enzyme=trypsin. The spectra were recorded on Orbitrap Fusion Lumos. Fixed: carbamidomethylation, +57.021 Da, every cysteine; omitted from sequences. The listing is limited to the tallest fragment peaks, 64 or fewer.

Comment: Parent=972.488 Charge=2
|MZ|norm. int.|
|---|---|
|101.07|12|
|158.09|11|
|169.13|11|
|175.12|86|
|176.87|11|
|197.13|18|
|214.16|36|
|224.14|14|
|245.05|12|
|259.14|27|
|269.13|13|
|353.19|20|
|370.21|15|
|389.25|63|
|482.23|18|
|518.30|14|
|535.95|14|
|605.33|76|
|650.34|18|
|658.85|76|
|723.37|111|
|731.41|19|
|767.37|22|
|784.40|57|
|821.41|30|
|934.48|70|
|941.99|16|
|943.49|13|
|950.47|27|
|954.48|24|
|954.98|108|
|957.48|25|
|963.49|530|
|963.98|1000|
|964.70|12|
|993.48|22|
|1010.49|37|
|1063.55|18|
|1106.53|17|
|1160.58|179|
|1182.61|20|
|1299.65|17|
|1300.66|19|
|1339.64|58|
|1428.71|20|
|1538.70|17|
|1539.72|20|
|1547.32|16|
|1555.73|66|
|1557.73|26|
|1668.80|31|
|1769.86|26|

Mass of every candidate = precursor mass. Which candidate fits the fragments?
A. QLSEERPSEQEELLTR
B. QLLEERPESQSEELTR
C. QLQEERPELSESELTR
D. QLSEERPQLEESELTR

Answer: C, QLQEERPELSESELTR. Count of matched b and y ions: 5 for A, 6 for B, 17 for C and 8 for D.

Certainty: 99%
Fragment matches: 175.12 (y1), 389.25 (y3), 518.30 (y4), 605.33 (y5), 821.41 (y7), 934.48 (y8), 1063.55 (y9), 1160.58 (y10), 658.85 (y11++), 723.37 (y12++), 370.21 (b3), 784.40 (b6), 1010.49 (b8), 1339.64 (b11), 1555.73 (b13), 1668.80 (b14), 1769.86 (b15), 158.09 (y1-NH3), 259.14 (y2-NH3), 1299.65 (y11-NH3), 650.34 (y11-NH3++), 1428.71 (y12-NH3), 1557.73 (y13-NH3), 224.14 (b2-H2O), 353.19 (b3-NH3), 482.23 (b4-NH3), 767.37 (b6-NH3), 993.48 (b8-NH3), 1538.70 (b13-NH3), 101.07 (a1), 214.16 (a2), 963.49 (precursor-H2O++), 963.98 (precursor-NH3++), 1539.72 (b13-NH3 iso1)